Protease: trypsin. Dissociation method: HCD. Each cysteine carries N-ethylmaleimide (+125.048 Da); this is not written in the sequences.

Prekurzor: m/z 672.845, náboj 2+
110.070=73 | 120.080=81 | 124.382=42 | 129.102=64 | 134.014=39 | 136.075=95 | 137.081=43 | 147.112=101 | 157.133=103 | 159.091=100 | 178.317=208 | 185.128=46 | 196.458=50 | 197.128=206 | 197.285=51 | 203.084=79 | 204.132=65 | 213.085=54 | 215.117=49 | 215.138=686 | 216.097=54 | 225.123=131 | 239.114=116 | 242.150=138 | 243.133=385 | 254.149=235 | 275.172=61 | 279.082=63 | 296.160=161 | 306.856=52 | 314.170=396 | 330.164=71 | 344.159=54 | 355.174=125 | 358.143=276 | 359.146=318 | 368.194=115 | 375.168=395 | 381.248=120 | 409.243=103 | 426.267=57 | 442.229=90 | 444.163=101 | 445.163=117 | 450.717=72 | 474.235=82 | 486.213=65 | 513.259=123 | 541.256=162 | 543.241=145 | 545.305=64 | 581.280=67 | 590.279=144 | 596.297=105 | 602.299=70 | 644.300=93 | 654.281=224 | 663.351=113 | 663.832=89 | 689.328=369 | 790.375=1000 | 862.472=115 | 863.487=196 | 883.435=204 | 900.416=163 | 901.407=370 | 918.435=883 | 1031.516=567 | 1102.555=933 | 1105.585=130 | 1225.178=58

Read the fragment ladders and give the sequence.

With m/z 672.845 and charge 2+, the precursor has a neutral mass of 1343.675 Da.

The y-ion series, read from the C-terminus, with a start of 19.018 (water plus a proton):
y1 147.112: +128.094 = K
y2 375.168: +228.056 = C(+125.05)
y3 474.235: +99.067 = V
y4 602.299: +128.064 = Q
y5 689.328: +87.029 = S
y6 790.375: +101.047 = T
y7 918.435: +128.060 = Q
y8 1031.516: +113.081 = L/I
y9 1102.555: +71.039 = A
Whole peptide (MH+) minus the last y ion: 242.13 = perhaps E + L/I, or K + N (order unknown)

Beginning at a proton (1.007), read the b ions from the N-terminus:
b2 243.133: +242.126 = perhaps E + L/I, or K + N (order unknown)
b3 314.170: +71.037 = A

These steps get as far as <242.126>ALQTSQVCK, leaving the gaps open. L is written for L/I.

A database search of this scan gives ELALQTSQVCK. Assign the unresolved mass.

EL accounts for the 242.126 gap (calc. 242.127).
Its calculated mass is 1343.676 Da, and the precursor gives 1343.675.

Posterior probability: 0.99
Fragment assignments:
- y1, 147.11
- y2, 375.17
- y3, 474.24
- y4, 602.30
- y5, 689.33
- y6, 790.38
- y7, 918.44
- y8, 1031.52
- y9, 1102.56
- b2, 243.13
- b3, 314.17
- y1-H2O, 129.10
- y2-NH3, 358.14
- y7-H2O, 900.42
- y7-NH3, 901.41
- y7-H2O^2, 450.72
- b2-H2O, 225.12
- b3-H2O, 296.16
- b4-H2O, 409.24
- a2, 215.14
- parent-H2O^2, 663.83
- int(LA-CO), 157.13
- int(LA), 185.13
- int(SQ), 216.10
- int(LQ), 242.15
- int(LALQ), 426.27